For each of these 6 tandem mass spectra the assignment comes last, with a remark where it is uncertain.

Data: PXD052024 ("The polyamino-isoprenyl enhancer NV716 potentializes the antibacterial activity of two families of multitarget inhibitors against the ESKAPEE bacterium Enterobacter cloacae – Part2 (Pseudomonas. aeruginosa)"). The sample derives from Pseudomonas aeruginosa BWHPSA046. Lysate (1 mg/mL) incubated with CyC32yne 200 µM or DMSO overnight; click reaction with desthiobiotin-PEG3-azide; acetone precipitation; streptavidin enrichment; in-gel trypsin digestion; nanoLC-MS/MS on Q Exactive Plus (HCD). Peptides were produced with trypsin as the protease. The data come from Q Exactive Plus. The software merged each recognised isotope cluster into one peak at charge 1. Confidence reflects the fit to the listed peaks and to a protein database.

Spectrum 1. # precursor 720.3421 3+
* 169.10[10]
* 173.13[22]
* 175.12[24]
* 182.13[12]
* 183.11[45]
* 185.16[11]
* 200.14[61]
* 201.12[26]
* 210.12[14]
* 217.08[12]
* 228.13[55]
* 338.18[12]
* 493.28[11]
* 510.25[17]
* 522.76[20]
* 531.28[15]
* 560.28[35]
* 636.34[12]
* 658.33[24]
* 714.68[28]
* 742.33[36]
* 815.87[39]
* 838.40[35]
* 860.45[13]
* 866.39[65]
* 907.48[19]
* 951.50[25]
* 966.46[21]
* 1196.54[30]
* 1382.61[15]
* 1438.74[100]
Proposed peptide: QVTVTFTDAN(+0.98)GEQKETFDK [0.75] / QVTVTFTDANGEQ(+0.98)KETFDK [0.05]
Species: Pseudomonas aeruginosa
Annotated peaks (first sequence):
510.25 y4
1196.54 y10
1382.61 y12
742.33 y13^2
815.87 y14^2
866.39 y15^2
966.46 y17^2
228.13 b2
210.12 b2-H2O
200.14 a2
714.68 p-NH3^3
173.13 int(VT-CO)
183.11 int(VT-H2O)
201.12 int(VT)
217.08 int(TD)

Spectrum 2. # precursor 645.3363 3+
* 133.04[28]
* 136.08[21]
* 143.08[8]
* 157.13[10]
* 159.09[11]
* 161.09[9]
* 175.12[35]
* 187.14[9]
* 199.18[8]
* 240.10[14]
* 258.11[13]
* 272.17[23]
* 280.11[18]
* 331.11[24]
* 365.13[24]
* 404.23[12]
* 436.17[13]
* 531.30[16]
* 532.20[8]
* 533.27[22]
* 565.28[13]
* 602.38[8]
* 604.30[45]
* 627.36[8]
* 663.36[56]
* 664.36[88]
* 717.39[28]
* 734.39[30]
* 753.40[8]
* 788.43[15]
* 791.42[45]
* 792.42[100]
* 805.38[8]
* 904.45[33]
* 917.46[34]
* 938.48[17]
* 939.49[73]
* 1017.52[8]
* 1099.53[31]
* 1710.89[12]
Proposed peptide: VAEH(+57.02)APELIEALAETGAR [0.45] / VAE(+57.02)HAPELIEALAETGAR [0.20] / (+57.02)-VAEHAPELIEALAETGAR [0.10]
Annotated peaks (first sequence):
175.12 y1
404.23 y4
533.27 y5
604.30 y6
717.39 y7
788.43 y8
917.46 y9
565.28 b5
904.45 b8
1017.52 b9

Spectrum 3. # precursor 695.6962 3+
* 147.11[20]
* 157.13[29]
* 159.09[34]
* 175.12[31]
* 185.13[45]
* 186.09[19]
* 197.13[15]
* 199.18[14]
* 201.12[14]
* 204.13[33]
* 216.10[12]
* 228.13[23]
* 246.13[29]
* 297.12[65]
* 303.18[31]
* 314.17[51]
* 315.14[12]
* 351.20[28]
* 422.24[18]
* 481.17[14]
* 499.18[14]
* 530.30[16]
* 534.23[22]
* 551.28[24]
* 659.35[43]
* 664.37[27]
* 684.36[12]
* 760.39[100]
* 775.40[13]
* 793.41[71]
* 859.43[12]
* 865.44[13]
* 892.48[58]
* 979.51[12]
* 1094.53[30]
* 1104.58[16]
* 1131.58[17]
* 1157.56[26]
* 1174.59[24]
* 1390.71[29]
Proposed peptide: LAEIAWQVNEK(+43.01)TENIGAR [0.90]
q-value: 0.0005; Species: Pseudomonas aeruginosa
Annotated peaks:
175.12 y1
303.18 y3
530.30 y5
659.35 y6
760.39 y7
1174.59 y10
185.13 b2
314.17 b3
684.36 b6
1157.56 y10-NH3
157.13 a2
159.09 imm(W)

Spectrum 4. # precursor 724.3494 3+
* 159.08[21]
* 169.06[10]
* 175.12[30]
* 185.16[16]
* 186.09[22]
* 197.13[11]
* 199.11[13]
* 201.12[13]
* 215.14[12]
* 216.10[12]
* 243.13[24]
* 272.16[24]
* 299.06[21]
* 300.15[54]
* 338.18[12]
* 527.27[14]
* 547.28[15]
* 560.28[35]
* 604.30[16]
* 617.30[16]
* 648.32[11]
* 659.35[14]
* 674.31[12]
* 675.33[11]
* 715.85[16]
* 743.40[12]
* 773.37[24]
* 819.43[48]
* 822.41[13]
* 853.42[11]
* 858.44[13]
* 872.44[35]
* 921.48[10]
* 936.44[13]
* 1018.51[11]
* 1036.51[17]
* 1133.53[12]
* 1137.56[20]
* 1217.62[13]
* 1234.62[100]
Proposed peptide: IE(+57.02)LEAQASDADVVVM(+15.99)GTHGR [0.25] / (+57.02)-IELEAQASDADVVVM(+15.99)GTHGR [0.05]
Annotated peaks (first sequence):
175.12 y1
527.27 y5
674.31 y6
773.37 y7
872.44 y8
936.44 y18^2
300.15 b2
272.16 a2

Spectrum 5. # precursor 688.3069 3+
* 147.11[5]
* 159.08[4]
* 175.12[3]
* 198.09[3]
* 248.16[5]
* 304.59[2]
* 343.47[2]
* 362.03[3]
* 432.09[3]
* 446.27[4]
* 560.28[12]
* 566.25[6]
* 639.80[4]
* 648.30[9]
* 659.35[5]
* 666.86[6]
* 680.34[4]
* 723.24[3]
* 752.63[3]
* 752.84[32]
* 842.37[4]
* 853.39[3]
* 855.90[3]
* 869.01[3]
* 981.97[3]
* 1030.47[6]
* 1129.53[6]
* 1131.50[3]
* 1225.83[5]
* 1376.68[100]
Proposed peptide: ASGGASQPEFTSTH(+57.02)PSDSSR [0.40]
Annotated peaks:
175.12 y1
648.30 y6
842.37 y7
1030.47 y9
1131.50 y10
566.25 y10^2
639.80 y11^2
752.84 y13^2
159.08 b2
198.09 b3-H2O

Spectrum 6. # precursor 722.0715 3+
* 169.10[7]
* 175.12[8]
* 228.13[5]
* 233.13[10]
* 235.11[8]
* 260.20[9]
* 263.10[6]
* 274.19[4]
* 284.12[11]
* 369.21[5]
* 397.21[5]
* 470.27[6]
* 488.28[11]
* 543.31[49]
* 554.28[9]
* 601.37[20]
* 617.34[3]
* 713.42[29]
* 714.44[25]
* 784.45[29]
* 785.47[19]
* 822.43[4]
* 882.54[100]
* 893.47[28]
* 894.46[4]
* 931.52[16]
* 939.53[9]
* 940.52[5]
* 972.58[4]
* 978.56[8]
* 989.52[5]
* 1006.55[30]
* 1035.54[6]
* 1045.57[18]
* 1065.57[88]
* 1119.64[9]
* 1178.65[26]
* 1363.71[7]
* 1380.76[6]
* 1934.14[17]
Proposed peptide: M(+15.99)IGVHPK(+43.01)ALLNFAGLPADIK [0.80] / MIGVH(+15.99)PK(+43.01)ALLNFAGLPADIK [0.10]
Species: Pseudomonas aeruginosa
Annotated peaks (first sequence):
260.20 y2
543.31 y5
713.42 y7
784.45 y8
931.52 y9
1045.57 y10
554.28 b5
822.43 b7
893.47 b8
1006.55 b9
1119.64 b10
617.34 b11^2
1380.76 b12
989.52 b9-NH3
1363.71 b12-NH3
233.13 a2
978.56 a9
284.12 int(PAD)
397.21 int(LPAD)
488.28 int(LLNF)